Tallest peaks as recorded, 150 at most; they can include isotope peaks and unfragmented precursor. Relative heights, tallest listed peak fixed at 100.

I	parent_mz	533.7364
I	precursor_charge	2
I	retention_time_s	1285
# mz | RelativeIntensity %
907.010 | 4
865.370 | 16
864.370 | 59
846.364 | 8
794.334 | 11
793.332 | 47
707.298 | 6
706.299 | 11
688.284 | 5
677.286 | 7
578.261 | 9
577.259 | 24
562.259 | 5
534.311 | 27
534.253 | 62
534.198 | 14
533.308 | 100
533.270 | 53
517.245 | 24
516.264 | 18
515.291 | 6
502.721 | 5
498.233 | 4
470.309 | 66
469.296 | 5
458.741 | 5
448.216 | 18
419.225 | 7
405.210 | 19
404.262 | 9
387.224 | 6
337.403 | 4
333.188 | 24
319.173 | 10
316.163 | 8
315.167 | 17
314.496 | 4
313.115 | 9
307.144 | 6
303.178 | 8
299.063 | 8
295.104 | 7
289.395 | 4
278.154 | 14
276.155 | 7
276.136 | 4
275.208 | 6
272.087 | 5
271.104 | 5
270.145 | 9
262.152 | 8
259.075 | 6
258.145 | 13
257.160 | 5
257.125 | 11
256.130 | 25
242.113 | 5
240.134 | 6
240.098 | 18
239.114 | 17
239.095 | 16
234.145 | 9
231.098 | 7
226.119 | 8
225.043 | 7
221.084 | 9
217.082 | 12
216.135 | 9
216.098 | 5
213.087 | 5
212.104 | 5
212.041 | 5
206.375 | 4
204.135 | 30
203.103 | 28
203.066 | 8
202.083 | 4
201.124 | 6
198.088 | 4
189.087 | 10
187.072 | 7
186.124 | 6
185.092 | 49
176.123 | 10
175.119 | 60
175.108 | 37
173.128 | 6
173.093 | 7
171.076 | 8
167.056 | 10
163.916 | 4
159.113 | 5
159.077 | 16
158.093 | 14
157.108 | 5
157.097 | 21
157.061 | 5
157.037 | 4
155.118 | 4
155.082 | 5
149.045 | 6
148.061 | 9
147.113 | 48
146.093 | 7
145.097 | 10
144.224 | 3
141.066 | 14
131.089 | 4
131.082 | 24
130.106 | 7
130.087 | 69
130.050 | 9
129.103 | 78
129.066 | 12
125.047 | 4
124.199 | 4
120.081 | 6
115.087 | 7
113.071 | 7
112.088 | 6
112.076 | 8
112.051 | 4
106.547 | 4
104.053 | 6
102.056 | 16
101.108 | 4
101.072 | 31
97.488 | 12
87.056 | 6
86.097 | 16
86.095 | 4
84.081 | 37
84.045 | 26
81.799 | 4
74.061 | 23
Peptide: TTASEEDASR
ID confidence: 0.99
Not ruled out: none
Modifications: none
Chemical formula: C40H67N13O21
Monoisotopic mass: 1065.4574 Da
Precursor mass error: +0.8 ppm
Intensity explained: 28%
Order not fixed by the main ion series: none
Fragment assignments: 74.061 -> a1, 84.045 -> imm(E-H2O), 102.056 -> imm(E), 112.088 -> imm(R-NH3), 157.108 -> y1-H2O, 158.093 -> y1-NH3, 175.108 -> a2, 175.119 -> y1, 176.123 -> y1+i, 185.092 -> b2-H2O, 203.103 -> b2, 256.130 -> b3-H2O, 262.152 -> y2, 316.163 -> y3-NH3, 333.188 -> y3, 448.216 -> y4, 577.259 -> y5, 578.261 -> y5+i, 688.284 -> y6-H2O, 706.299 -> y6, 707.298 -> y6+i, 793.332 -> y7, 794.334 -> y7+i, 846.364 -> y8-H2O, 864.370 -> y8, 865.370 -> y8+i

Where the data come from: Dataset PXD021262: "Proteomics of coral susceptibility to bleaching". Recorded for this sample: organism: Montipora capitata; material: coral tissue and skeletal matrix. Enzyme used for proteolysis: trypsin. Peptides were fragmented with HCD and the spectra were recorded on Q Exactive.